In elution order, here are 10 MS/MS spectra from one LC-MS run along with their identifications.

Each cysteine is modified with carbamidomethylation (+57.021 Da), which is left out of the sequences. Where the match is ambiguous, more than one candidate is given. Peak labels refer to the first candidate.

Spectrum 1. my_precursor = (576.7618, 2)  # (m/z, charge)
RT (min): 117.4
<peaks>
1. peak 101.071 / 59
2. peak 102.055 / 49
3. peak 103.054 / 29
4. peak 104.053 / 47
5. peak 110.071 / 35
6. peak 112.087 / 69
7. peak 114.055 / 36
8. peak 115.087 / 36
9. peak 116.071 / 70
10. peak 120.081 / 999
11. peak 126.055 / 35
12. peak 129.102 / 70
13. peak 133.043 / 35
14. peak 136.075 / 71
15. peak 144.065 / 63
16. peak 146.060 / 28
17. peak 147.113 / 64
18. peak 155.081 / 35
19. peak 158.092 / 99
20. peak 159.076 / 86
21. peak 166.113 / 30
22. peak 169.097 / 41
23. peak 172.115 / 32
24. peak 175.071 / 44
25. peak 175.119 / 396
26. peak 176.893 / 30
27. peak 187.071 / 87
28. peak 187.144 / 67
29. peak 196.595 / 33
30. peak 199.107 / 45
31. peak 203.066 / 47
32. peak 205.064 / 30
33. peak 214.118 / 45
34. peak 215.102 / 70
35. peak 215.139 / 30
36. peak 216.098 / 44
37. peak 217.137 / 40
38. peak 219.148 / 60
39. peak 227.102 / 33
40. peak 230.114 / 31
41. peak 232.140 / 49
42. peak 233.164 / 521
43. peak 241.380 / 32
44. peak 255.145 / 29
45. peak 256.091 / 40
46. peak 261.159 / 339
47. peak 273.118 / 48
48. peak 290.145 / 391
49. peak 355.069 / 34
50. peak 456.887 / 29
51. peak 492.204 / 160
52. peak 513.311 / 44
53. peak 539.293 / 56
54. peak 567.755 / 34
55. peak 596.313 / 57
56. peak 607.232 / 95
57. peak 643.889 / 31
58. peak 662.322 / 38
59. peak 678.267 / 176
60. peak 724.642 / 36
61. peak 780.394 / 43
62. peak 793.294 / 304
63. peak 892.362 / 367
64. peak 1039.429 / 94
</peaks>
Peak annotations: 175.119 [y1 +R], 290.145 [y2 +D], 492.204 [y4 +SD], 607.232 [y5 +D], 678.267 [y6 +A], 793.294 [y7 +D], 892.362 [y8 +V], 1039.429 [y9 +F], 261.159 [b2 +LF], 158.092 [y1-NH3], 273.118 [y2-NH3], 233.164 [a2], 567.755 [prec-H2O 2+], 159.076 [int DA-CO], 175.071 [int DS-CO], 187.071 [int DA], 203.066 [int DS], 215.102 [int VD], 112.087 [imm(R-NH3)], 120.081 [imm(F)]
Assignment: LFVDADSDDR
ID confidence: 99%
Matched intensity: 70%; Protein: Uridine kinase (Bm1677, A0A0K0J2G2)

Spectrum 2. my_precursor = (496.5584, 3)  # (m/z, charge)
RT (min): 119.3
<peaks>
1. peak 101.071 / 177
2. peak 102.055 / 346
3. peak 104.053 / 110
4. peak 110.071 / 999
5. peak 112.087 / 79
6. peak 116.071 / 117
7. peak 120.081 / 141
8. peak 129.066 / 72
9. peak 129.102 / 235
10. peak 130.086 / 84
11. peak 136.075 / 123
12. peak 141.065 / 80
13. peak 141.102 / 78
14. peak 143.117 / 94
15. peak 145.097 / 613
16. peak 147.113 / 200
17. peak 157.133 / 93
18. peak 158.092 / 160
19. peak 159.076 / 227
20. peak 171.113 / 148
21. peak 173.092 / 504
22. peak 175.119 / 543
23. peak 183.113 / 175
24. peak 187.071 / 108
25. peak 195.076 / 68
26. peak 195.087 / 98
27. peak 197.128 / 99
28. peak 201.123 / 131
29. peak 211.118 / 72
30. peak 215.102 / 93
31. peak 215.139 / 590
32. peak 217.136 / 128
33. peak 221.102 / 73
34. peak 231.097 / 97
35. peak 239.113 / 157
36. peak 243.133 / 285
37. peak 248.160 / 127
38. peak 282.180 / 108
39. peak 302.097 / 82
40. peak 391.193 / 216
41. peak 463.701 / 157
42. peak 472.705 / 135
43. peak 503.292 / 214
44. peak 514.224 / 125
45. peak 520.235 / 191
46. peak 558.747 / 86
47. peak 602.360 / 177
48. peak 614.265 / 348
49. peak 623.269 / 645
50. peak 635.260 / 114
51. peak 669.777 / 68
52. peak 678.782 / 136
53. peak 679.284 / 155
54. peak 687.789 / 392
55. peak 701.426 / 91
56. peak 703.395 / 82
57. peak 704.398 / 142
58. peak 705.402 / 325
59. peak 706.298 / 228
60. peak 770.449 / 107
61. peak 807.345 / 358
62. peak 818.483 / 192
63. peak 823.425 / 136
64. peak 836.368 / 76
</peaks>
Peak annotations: 175.119 [y1 +R], 391.193 [y3 +SE], 520.235 [y4 +E], 635.260 [y5 +D], 706.298 [y6 +A], 807.345 [y7 +T], 472.705 [y8 2+ +H], 558.747 [y10 2+ +AT], 623.269 [y11 2+ +E], 687.789 [y12 2+ +E], 243.133 [b2 +LE], 158.092 [y1-NH3], 463.701 [y8-H2O 2+], 514.224 [y9-H2O 2+], 614.265 [y11-H2O 2+], 678.782 [y12-H2O 2+], 215.139 [a2], 145.097 [int AT-CO], 159.076 [int AD-CO], 173.092 [int AT], 187.071 [int AD], 211.118 [int TH-CO], 221.102 [int TH-H2O], 239.113 [int TH], 102.055 [imm(E)], 110.071 [imm(H)], 112.087 [imm(R-NH3)], 679.284 [y12-H2O 2+ isotope]
Assignment: LEEATHTADESER
ID confidence: 99%
Matched intensity: 64%

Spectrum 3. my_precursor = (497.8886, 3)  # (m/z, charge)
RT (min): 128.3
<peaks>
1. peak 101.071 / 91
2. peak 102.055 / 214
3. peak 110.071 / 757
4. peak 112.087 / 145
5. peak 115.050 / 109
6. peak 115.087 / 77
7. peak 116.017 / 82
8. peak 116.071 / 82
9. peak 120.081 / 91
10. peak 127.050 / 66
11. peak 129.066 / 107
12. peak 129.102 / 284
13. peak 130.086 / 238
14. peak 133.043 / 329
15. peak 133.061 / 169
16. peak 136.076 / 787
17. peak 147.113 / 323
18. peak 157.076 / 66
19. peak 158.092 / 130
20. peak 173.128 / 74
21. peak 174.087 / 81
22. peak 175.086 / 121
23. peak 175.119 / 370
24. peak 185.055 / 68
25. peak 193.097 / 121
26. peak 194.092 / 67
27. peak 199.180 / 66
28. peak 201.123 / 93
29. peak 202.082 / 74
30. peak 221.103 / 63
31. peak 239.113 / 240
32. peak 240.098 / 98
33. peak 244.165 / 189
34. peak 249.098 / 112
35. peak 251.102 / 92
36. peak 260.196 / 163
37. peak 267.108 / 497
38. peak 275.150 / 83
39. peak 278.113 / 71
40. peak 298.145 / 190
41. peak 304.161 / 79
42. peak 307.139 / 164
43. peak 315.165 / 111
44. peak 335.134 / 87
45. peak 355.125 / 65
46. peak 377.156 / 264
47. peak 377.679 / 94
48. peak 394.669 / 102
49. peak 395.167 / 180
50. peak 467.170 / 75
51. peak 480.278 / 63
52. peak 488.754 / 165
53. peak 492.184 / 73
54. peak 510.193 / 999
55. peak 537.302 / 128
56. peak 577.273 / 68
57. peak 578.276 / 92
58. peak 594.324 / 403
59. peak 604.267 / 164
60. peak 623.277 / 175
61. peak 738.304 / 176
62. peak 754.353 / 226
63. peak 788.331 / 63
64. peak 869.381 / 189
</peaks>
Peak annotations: 147.113 [y1 +K], 260.196 [y2 +I], 480.278 [y4 +GY], 537.302 [y5 +G], 594.324 [y6 +G], 754.353 [y7 +C], 377.679 [y7 2+], 869.381 [y8 +D], 267.108 [b2 +HE], 395.167 [b3 +Q], 510.193 [b4 +D], 623.277 [b5 +I], 738.304 [b6 +D], 129.102 [y1-H2O], 130.086 [y1-NH3], 604.267 [y11-H2O 2+], 249.098 [b2-H2O], 377.156 [b3-H2O], 492.184 [b4-H2O], 239.113 [a2], 115.050 [int GG], 278.113 [int GGY], 335.134 [int GGGY], 101.071 [imm(Q)], 102.055 [imm(E)], 110.071 [imm(H)], 133.043 [imm(C(cam))], 136.076 [imm(Y)]
Assignment: HEQDIDCGGGYIK
ID confidence: 99%
Matched intensity: 66%; Protein: Calreticulin (bma-crt-1, A0A0J9XSV8)

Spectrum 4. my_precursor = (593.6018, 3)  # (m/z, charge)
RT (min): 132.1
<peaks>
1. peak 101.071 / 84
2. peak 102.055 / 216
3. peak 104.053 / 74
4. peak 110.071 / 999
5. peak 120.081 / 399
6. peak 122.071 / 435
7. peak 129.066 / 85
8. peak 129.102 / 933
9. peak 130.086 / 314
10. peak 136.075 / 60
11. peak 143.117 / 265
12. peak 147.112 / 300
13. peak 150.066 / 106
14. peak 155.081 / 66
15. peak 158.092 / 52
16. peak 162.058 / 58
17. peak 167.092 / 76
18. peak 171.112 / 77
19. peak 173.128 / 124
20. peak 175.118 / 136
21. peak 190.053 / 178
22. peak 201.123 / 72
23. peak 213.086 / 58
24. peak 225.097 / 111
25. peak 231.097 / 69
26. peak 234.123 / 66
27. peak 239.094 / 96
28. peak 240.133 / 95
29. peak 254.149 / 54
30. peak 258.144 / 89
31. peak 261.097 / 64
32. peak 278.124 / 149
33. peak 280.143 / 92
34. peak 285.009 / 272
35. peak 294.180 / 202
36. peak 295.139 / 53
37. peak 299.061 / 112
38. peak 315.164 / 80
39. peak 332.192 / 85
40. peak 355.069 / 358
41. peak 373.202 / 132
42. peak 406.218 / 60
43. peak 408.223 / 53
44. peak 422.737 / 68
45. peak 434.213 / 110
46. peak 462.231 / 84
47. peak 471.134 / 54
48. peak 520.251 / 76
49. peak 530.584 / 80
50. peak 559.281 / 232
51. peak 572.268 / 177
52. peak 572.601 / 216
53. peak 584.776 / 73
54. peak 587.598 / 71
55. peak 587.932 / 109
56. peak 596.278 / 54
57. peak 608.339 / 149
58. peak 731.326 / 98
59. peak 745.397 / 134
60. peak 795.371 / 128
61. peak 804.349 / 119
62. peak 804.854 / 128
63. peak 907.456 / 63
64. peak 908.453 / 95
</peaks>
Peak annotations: 147.112 [y1 +K], 294.180 [y2 +F], 408.223 [y3 +N], 608.339 [y5 +SI], 745.397 [y6 +H], 373.202 [y6 2+], 422.737 [y7 2+ +V], 731.326 [y12 2+], 795.371 [y13 2+ +K], 530.584 [y13 3+], 190.053 [b1 +(ac)-M(ox)], 129.102 [y1-H2O], 130.086 [y1-NH3], 254.149 [b2-CH4SO], 162.058 [a1], 572.268 [prec-CH4SO 3+], 587.598 [prec-H2O 3+], 315.164 [int SIN], 462.231 [int SINF], 102.055 [imm(E)], 104.053 [imm(M)], 110.071 [imm(H)], 120.081 [imm(F)], 572.601 [prec-CH4SO 3+ isotope], 587.932 [prec-H2O 3+ isotope]
Assignment: (ac)-M(ox)KEEDDEVHSINFK
ID confidence: 99%
Matched intensity: 54%

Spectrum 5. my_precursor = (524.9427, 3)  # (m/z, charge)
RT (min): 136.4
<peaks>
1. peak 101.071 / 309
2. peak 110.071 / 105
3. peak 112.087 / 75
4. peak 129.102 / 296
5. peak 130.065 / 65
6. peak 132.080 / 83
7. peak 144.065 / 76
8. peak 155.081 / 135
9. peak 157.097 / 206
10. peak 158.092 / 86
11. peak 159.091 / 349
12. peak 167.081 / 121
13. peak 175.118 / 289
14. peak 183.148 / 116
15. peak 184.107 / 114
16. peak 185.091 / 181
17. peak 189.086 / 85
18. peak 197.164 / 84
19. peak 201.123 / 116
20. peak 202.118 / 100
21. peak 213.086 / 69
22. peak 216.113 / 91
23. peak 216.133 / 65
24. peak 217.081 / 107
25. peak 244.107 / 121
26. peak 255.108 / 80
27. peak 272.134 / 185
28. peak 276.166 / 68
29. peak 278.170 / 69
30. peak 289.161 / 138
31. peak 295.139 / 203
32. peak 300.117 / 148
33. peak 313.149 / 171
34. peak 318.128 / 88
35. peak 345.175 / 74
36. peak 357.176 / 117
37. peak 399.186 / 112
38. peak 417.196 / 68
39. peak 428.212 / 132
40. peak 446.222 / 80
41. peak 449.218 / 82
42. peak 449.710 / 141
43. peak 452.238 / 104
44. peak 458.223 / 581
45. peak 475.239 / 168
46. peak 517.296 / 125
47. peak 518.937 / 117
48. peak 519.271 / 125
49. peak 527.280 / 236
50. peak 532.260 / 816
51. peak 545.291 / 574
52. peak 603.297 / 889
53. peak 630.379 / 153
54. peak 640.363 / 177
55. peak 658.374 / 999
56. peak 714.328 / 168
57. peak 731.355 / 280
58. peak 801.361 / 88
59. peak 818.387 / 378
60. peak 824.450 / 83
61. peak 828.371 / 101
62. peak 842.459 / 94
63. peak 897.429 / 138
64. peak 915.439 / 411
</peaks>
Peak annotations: 175.118 [y1 +R], 289.161 [y2 +N], 475.239 [y3 +W], 532.260 [y4 +G], 603.297 [y5 +A], 731.355 [y6 +Q], 818.387 [y7 +S], 915.439 [y8 +P], 458.223 [y8 2+], 216.133 [b2 +KS], 345.175 [b3 +E], 446.222 [b4 +T], 545.291 [b5 +V], 658.374 [b6 +I], 842.459 [b8 +PS], 158.092 [y1-NH3], 272.134 [y2-NH3], 714.328 [y6-NH3], 801.361 [y7-NH3], 897.429 [y8-H2O], 449.218 [y8-H2O 2+], 449.710 [y8-NH3 2+], 428.212 [b4-H2O], 527.280 [b5-H2O], 640.363 [b6-H2O], 824.450 [b8-H2O], 517.296 [a5], 630.379 [a6], 518.937 [prec-H2O 3+], 157.097 [int PS-CO], 167.081 [int PS-H2O], 185.091 [int PS], 189.086 [int SE-CO], 201.123 [int TV], 216.113 [int GW-CO], 217.081 [int SE], 244.107 [int GW], 295.139 [int PSQ-H2O], 300.117 [int SET-H2O], 313.149 [int PSQ], 318.128 [int SET], 417.196 [int SETV], 101.071 [imm(Q)], 112.087 [imm(R-NH3)], 159.091 [imm(W)], 519.271 [prec-H2O 3+ isotope]
Assignment: KSETVIPSQAGWNR
ID confidence: 99%
Matched intensity: 84%; Protein: BMA-UNC-87, isoform b (Bma-unc-87, A0A5S6PJF5)

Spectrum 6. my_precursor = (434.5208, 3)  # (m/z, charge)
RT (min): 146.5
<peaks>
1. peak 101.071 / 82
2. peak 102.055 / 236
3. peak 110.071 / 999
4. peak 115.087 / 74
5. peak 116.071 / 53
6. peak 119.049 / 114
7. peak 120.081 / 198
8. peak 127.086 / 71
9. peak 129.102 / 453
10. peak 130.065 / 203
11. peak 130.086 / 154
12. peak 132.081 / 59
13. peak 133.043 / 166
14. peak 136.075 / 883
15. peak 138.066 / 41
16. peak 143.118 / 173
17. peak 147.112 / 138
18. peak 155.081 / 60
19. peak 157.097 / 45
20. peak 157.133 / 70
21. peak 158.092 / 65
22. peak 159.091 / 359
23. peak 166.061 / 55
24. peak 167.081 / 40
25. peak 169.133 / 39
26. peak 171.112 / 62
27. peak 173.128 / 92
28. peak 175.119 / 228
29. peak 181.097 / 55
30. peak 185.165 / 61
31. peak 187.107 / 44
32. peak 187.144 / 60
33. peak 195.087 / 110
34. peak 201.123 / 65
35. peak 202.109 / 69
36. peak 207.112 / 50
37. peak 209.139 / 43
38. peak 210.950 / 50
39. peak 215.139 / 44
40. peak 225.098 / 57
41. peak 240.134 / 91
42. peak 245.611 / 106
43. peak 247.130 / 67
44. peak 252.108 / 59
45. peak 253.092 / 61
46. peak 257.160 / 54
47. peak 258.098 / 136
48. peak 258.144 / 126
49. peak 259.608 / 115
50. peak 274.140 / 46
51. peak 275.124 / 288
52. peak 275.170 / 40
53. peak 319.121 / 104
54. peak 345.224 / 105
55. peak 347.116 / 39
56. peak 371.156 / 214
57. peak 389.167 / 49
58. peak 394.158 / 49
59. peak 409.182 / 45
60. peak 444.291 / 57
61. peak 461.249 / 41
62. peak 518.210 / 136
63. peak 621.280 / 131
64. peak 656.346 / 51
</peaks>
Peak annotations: 147.112 [y1 +K], 275.170 [y2 +Q], 461.249 [y3 +W], 621.280 [y4 +C], 275.124 [b2 +HH], 138.066 [b2 2+], 389.167 [b3 +N], 195.087 [b3 2+], 518.210 [b4 +E], 259.608 [b4 2+], 129.102 [y1-H2O], 130.086 [y1-NH3], 257.160 [y2-H2O], 258.144 [y2-NH3], 371.156 [b3-H2O], 247.130 [a2], 252.108 [int HN], 319.121 [int CW-CO], 347.116 [int CW], 101.071 [imm(Q)], 102.055 [imm(E)], 110.071 [imm(H)], 133.043 [imm(C(cam))], 136.075 [imm(Y)], 159.091 [imm(W)]
Assignment: HHNEYCWQK
ID confidence: 99%
Matched intensity: 63%

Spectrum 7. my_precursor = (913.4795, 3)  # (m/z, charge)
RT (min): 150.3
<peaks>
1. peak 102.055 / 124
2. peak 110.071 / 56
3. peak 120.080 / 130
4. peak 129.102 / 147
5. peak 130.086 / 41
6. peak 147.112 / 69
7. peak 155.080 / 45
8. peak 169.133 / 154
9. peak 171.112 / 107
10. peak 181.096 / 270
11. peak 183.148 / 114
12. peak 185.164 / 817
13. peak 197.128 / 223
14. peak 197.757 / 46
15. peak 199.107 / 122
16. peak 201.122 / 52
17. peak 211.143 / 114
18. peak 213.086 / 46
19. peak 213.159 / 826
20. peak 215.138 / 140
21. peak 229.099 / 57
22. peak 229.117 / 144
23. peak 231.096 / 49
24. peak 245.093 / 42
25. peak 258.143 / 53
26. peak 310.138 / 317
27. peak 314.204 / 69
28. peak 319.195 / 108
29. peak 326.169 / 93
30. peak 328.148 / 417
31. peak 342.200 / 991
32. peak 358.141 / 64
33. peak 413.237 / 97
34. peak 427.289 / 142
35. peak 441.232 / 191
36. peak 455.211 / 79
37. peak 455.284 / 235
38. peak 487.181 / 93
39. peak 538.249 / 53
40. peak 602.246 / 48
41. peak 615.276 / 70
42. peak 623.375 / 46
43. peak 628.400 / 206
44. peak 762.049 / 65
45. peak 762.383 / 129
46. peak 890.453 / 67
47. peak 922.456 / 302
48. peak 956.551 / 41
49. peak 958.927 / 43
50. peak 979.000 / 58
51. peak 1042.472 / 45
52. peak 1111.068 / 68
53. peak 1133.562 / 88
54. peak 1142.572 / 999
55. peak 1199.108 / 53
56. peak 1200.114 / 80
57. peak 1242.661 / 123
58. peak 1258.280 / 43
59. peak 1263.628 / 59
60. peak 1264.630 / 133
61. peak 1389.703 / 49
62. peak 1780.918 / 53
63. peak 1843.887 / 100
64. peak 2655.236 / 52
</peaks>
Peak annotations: 147.112 [y1 +K], 319.195 [y3 +TA], 628.400 [y6 +PIV], 1242.661 [y11], 1389.703 [y12 +M(ox)], 922.456 [y16 2+], 979.000 [y17 2+ +I], 1142.572 [y20 2+ +PTE], 1199.108 [y21 2+ +I], 1263.628 [y22 2+ +E], 213.159 [b2 +IV], 342.200 [b3 +E], 455.284 [b4 +I], 129.102 [y1-H2O], 130.086 [y1-NH3], 201.122 [y2-NH3], 890.453 [y16-CH4SO 2+], 1133.562 [y20-H2O 2+], 185.164 [a2], 314.204 [a3], 427.289 [a4], 169.133 [int PV-CO], 171.112 [int PT-CO], 181.096 [int PT-H2O], 183.148 [int IP-CO], 197.128 [int PV], 199.107 [int PT], 211.143 [int IP], 213.086 [int TE-H2O], 229.099 [int PM], 229.117 [int VE], 231.096 [int TE], 245.093 [int M(ox)P], 258.143 [int EK], 310.138 [int PTE-H2O], 326.169 [int PVE], 328.148 [int PTE], 358.141 [int PME], 441.232 [int EIPT], 455.211 [int PVEE], 487.181 [int PMEE], 602.246 [int PVEEM(ox)], 615.276 [int PMEEK], 102.055 [imm(E)]
Assignment: IVEIPTEIPVEEM(ox)PMEEKPIVTAK
ID confidence: 85%
Matched intensity: 85%

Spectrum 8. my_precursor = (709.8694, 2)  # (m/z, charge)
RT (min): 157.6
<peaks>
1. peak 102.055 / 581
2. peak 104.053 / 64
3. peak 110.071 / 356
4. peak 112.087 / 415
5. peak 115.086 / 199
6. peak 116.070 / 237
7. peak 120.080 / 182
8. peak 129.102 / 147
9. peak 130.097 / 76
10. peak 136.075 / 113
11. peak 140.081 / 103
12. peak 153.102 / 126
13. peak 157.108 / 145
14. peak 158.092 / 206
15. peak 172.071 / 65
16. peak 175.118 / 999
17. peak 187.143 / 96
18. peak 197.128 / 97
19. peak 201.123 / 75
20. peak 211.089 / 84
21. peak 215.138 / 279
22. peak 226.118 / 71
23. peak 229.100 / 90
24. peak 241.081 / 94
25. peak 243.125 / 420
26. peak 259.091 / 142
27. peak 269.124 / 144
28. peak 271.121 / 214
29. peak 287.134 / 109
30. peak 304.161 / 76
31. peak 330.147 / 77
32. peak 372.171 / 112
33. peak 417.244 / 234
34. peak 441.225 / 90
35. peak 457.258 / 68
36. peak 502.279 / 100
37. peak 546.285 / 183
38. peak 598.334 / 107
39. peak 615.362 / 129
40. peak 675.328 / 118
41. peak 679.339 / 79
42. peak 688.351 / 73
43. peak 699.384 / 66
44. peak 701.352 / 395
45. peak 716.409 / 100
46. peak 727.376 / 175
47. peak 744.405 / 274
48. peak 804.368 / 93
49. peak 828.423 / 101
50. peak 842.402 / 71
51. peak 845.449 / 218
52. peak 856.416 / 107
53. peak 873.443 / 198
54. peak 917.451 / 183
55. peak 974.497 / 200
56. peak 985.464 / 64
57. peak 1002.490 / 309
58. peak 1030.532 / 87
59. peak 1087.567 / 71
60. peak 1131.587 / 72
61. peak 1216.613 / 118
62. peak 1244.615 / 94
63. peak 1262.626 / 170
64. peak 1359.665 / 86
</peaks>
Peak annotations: 175.118 [y1 +R], 304.161 [y2 +E], 417.244 [y3 +L], 546.285 [y4 +E], 675.328 [y5 +E], 804.368 [y6 +E], 917.451 [y7 +L], 1030.532 [y8 +L], 1131.587 [y9 +T], 1262.626 [y10 +M], 502.279 [b4], 615.362 [b5 +L], 744.405 [b6 +E], 873.443 [b7 +E], 1002.490 [b8 +E], 1244.615 [b10 +LE], 157.108 [y1-H2O], 158.092 [y1-NH3], 287.134 [y2-NH3], 271.121 [b2-NH3], 372.171 [b3-NH3], 598.334 [b5-NH3], 727.376 [b6-NH3], 856.416 [b7-NH3], 985.464 [b8-NH3], 716.409 [a6], 845.449 [a7], 974.497 [a8], 1216.613 [a10], 701.352 [prec-NH3 2+], 187.143 [int TL-CO], 197.128 [int TL-H2O], 215.138 [int TL], 241.081 [int EE-H2O], 259.091 [int EE], 102.055 [imm(E)], 104.053 [imm(M)], 112.087 [imm(R-NH3)]
Assignment: RMTLLEEELER
ID confidence: 99%
Matched intensity: 69%; Protein: BMA-LEV-11, isoform e (Bma-lev-11, A0A0J9YBS9)

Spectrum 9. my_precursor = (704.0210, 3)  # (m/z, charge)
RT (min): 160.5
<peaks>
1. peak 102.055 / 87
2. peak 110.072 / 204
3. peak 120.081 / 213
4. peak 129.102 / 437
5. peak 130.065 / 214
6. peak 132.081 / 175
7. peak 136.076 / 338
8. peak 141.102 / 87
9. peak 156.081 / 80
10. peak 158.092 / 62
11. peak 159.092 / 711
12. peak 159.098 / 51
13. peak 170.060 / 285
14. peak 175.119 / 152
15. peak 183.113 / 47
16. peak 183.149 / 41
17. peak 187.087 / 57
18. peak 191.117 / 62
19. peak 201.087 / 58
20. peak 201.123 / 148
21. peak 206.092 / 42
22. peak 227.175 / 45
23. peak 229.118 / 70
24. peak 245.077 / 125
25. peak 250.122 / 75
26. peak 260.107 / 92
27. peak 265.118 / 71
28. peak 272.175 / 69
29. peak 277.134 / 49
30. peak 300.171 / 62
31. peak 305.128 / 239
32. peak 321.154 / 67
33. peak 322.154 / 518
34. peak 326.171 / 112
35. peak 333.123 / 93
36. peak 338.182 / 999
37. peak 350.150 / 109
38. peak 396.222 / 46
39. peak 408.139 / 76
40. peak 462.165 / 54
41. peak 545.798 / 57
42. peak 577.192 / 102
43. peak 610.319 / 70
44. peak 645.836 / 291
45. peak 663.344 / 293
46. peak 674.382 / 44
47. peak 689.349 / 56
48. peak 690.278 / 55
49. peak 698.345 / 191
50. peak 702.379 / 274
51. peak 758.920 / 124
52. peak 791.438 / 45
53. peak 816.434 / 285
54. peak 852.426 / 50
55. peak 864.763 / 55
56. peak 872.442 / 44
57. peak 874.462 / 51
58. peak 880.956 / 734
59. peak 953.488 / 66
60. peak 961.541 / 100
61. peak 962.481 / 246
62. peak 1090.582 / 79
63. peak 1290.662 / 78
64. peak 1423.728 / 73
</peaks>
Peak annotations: 175.119 [y1 +R], 338.182 [y2 +Y], 663.344 [y5 +PID], 791.438 [y6 +K], 396.222 [y6 2+], 961.541 [y8 +GL], 1090.582 [y9 +E], 545.798 [y9 2+], 610.319 [y10 2+ +E], 1290.662 [y11 +A], 645.836 [y11 2+], 702.379 [y12 2+ +L], 758.920 [y13 2+ +L], 816.434 [y14 2+ +D], 880.956 [y15 2+ +E], 962.481 [y16 2+ +Y], 350.150 [b2 +WY], 158.092 [y1-NH3], 321.154 [y2-NH3], 872.442 [y15-NH3 2+], 953.488 [y16-H2O 2+], 322.154 [a2], 698.345 [prec-NH3 3+], 201.087 [int AE], 201.123 [int DL-CO], 227.175 [int LL], 229.118 [int DL], 245.077 [int ED], 326.171 [int PID], 408.139 [int YED], 102.055 [imm(E)], 136.076 [imm(Y)], 159.092 [imm(W)]
Assignment: WYEDLLAEEGLKPIDYR
ID confidence: 99%
Matched intensity: 67%; Protein: procollagen-proline 4-dioxygenase (bma-dpy-18.2, A0A1P6BZ71)

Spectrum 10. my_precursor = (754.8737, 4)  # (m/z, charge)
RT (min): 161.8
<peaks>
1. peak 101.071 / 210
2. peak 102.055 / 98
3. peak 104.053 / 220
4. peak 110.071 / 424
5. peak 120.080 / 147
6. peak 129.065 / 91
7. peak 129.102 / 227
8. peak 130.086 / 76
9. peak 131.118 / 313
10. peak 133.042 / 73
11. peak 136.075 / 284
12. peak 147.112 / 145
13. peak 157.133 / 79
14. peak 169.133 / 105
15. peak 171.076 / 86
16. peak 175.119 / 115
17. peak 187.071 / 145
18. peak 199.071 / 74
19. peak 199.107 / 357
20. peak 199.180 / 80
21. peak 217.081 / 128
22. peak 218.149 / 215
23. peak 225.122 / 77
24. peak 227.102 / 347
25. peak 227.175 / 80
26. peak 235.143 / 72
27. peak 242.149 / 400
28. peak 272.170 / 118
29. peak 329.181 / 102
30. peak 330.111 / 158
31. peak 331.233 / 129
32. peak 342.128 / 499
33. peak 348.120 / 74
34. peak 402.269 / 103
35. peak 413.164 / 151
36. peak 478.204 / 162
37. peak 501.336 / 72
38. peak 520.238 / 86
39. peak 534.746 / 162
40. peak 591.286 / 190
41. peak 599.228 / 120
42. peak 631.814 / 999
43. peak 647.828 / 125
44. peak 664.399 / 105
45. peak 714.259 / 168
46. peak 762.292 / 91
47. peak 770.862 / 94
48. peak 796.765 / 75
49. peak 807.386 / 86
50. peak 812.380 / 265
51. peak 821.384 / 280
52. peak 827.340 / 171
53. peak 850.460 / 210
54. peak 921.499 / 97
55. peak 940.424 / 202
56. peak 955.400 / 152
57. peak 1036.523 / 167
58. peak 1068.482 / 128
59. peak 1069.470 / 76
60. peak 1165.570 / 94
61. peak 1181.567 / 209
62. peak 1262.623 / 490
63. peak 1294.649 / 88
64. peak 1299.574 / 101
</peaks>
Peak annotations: 147.112 [y1 +K], 218.149 [y2 +A], 331.233 [y3 +I], 402.269 [y4 +A], 501.336 [y5 +V], 664.399 [y6 +Y], 850.460 [y8 +GE], 921.499 [y9 +A], 1036.523 [y10 +D], 1165.570 [y11 +E], 1262.623 [y12 +P], 631.814 [y12 2+], 242.149 [b2 +IQ], 329.181 [b3 +S], 955.400 [b10], 478.204 [b10 2+], 1068.482 [b11 +I], 534.746 [b11 2+], 1181.567 [b12 +I], 591.286 [b12 2+], 1294.649 [b13 +I], 647.828 [b13 2+], 770.862 [b15 2+ +MD], 821.384 [b16 2+ +T], 129.102 [y1-H2O], 130.086 [y1-NH3], 225.122 [b2-NH3], 812.380 [b16-H2O 2+], 129.065 [int AG], 187.071 [int DA], 199.071 [int DT-H2O], 199.107 [int PE-CO], 199.180 [int II-CO], 217.081 [int DT], 227.102 [int PE], 227.175 [int II], 330.111 [int MDT-H2O], 342.128 [int PED], 348.120 [int MDT], 413.164 [int PEDA], 599.228 [int PEDAGE], 101.071 [imm(Q)], 102.055 [imm(E)], 104.053 [imm(M)], 110.071 [imm(H)], 133.042 [imm(C(cam))], 136.075 [imm(Y)]
Assignment: IQSCGGGSHAIIIMDTLPEDAGEYVAIAK
ID confidence: 99%
Matched intensity: 81%

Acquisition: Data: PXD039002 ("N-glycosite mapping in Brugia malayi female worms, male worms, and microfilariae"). Taxonomy: Brugia malayi. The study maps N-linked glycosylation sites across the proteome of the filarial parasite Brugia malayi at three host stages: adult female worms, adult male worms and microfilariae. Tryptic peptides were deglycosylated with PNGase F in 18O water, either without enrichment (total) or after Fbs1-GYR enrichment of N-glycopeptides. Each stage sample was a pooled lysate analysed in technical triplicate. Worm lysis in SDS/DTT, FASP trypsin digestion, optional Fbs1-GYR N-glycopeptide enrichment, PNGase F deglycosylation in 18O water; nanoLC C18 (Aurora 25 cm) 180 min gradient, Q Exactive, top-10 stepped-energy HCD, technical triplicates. Conditions of this sample: material: whole worms; time: adult male; treatment: PNGase F deglycosylation in 18O water; extract: total tryptic peptides (no enrichment). Digestion protease: trypsin. MS instrument: Q Exactive.